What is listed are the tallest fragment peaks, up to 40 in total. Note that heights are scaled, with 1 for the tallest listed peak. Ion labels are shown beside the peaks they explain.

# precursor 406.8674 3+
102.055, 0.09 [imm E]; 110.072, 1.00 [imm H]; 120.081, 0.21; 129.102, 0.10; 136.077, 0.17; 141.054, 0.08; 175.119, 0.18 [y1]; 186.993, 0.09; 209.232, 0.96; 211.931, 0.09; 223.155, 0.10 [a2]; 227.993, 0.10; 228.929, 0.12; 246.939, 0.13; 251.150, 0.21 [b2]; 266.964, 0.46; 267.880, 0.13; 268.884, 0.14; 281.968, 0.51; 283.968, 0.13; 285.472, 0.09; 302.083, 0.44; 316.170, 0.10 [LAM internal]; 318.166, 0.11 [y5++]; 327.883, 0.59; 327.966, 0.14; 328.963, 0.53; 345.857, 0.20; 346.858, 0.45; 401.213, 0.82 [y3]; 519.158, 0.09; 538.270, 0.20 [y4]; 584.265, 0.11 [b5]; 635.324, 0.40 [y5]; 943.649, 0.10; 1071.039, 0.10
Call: HLAMMPHPER (almost certain)
Chemical formula: C52H83N17O13S2
Calculated monoisotopic mass: 1217.5798 Da
Precursor error: +0.5 ppm
Explained intensity: 35%
Cleavages seen: 5 of 9

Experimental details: organism=Arabidopsis thaliana. The sample: strain: Columbia-0; genotype: wild type. Protease for the digest: trypsin. Mass spectrometer: Q Exactive HF. Fragmentation method: HCD.